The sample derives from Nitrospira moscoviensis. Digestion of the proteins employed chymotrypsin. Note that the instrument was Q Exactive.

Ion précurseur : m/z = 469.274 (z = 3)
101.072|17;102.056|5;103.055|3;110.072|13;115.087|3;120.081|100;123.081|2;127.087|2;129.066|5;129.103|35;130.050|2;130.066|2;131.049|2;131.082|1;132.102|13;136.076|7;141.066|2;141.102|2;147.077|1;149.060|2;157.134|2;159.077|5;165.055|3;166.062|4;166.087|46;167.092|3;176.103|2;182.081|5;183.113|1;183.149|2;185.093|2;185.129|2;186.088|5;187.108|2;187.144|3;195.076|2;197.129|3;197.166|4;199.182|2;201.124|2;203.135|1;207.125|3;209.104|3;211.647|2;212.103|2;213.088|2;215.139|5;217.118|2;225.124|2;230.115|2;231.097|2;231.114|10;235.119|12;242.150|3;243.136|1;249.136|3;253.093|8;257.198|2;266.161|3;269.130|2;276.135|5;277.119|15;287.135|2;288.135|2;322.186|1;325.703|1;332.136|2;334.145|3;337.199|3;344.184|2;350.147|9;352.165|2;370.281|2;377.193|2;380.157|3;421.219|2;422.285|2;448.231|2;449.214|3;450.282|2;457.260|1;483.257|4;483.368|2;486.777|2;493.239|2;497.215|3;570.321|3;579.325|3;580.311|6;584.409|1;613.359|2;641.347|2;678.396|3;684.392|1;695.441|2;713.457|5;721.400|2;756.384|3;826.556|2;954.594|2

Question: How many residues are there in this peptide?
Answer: 12 residues.

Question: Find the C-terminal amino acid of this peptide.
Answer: Phenylalanine, symbol F.

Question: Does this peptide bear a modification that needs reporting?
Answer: No modification to report.

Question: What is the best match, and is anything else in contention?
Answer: KKILTEIQTGQF (99%)

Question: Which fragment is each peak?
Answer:
mz,ion
101.072,Imm-Q
102.056,Imm-E
120.081,Imm-F
129.103,b2++
131.082,internal TG-CO
141.066,internal TG-H2O
159.077,internal TG
166.087,y1
167.092,y1 M+1
186.088,internal GQ
187.144,internal LT-CO
197.129,internal LT-H2O
212.103,internal QT-H2O
213.088,internal TE-H2O
215.139,internal LT
225.124,internal EI-H2O
230.115,internal QT
231.097,internal TE
242.150,internal IQ
243.136,internal EI
257.198,b2
276.135,y2-H2O
277.119,y2-NH3
287.135,internal QTG
334.145,y3-NH3
344.184,internal LTE
370.281,b3
483.368,b4
584.409,b5
695.441,b6-H2O
713.457,b6
954.594,b8

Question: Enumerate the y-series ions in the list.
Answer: y1.

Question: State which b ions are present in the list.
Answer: b2, b3, b4, b5, b6 and b8.

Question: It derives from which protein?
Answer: Ketol-acid reductoisomerase (NADP(+)) (ilvC, A0A0K2G8M2), residues 274 to 285.